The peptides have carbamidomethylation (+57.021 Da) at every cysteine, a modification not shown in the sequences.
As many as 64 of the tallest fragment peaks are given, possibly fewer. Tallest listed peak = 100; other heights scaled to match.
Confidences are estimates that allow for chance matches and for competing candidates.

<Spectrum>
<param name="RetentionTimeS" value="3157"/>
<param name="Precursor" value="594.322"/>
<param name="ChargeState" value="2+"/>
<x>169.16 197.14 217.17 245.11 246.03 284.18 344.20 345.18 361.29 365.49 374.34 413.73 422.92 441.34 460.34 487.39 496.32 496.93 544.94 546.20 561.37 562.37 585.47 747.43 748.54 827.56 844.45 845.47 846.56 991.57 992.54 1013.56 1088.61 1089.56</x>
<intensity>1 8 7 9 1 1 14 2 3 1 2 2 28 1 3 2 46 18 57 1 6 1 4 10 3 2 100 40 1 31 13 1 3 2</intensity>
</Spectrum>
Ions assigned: y2 +WR = 361.29; y3 +V = 460.34; y4 +T = 561.37; y5 +W = 747.43; y6 +P = 844.45; y6^2+ = 422.92; y7 +F = 991.57; y7^2+ = 496.32; y8 +P = 1088.61; y8^2+ = 544.94; b2 +VP = 197.14; b3 +F = 344.20; b4 +P = 441.34; b8 = 1013.56; y6-H2O^2+ = 413.73; y7-H2O^2+ = 487.39; a2 = 169.16; precursor-H2O^2+ = 585.47; y4 M+1 = 562.37; y5 M+1 = 748.54; y6 M+1 = 845.47; y7 M+1 = 992.54; y8 M+1 = 1089.56
Proposed sequence: VPFPWTVWR, 99%
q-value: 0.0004
Measured neutral mass: 1186.629 Da
Order not fixed by the main ion series: none

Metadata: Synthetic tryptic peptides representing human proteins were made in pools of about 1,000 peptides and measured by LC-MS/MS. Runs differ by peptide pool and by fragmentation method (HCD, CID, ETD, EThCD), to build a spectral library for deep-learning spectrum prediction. Sample details: run type: standard; material: synthetic tryptic peptide pool. Run on Orbitrap Fusion ETD, fragmented with CID. Fragment masses are of low resolution, good to about 0.5 m/z. No biological sample was used; the peptides were synthesised.